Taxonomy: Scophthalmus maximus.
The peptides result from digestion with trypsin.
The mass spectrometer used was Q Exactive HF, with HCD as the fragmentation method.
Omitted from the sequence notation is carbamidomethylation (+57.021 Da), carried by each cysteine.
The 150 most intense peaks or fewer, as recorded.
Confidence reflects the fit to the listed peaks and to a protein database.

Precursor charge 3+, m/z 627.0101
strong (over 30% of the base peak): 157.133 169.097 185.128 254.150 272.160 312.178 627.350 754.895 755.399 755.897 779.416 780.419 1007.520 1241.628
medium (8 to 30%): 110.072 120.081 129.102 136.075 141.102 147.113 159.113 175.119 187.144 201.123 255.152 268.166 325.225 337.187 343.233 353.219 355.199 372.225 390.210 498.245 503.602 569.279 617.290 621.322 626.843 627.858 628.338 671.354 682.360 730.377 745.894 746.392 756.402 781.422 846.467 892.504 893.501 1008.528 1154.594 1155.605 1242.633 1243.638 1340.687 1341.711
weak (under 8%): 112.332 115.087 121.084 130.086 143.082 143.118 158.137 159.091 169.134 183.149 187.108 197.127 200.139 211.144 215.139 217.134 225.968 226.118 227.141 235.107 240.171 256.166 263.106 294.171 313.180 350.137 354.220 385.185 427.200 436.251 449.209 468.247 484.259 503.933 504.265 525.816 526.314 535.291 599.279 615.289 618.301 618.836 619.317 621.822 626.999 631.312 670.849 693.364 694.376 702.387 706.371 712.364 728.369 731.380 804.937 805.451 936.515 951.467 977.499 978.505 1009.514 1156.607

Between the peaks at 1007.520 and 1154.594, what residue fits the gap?
The separation is 147.074, consistent with phenylalanine (F) at residue mass 147.068.

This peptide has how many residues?
The peptide is 18 residues long.

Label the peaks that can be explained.
y1: 175.119
y2: 312.178
y3: 427.200
y4: 498.245
y5: 569.279
y6: 682.360
y7: 779.416
y7++: 390.210
y8: 892.504
y9: 1007.520
y9++: 504.265
y10: 1154.594
y11: 1241.628
y11++: 621.322
y12: 1340.687
y12++: 670.849
y13++: 706.371
y14++: 754.895
b2: 185.128
b3: 272.160
y14-H2O++: 745.894
y14-NH3++: 746.392
b3-H2O: 254.150
b4-H2O: 353.219
a2: 157.133
int. AA-CO: 115.087
int. PA-CO: 141.102
int. AA: 143.082
int. SV-CO: 159.113
int. PA: 169.097
int. VP-CO: 169.134
int. LP-CO: 183.149
int. SV: 187.108
int. VP: 197.127
int. LS: 201.123
int. LP: 211.144
int. SF: 235.107
int. LAA: 256.166
int. VPA: 268.166
int. SFD: 350.137
int. SVPA: 355.199
int. PLAAD: 468.247
int. PAVSFD: 617.290
Imm-H: 110.072
Imm-F: 120.081
Imm-F isotope: 121.084
a2 isotope: 158.137
b3-H2O isotope: 255.152
y2 isotope: 313.180
b4-H2O isotope: 354.220
y11++ isotope: 621.822
y12++ isotope: 671.354
y14++ isotope: 755.399
y14++ 2nd isotope: 755.897
y14++ 3rd isotope: 756.402
y7 isotope: 780.419
y7 2nd isotope: 781.422
y8 isotope: 893.501
y9 isotope: 1008.528
y10 isotope: 1155.605
y10 2nd isotope: 1156.607
y11 isotope: 1242.633
y11 2nd isotope: 1243.638

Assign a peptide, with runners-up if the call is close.
ALSVPAVSFDLPLAADHR (very high)

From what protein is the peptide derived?
Hormone-sensitive lipase (F2P81_002105, A0A6A4TDB9), residues 300 to 317 (shared; other genes: 2).

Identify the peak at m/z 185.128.
m/z 185.128 represents b2, namely the first 2 residues (AL), charge 1+.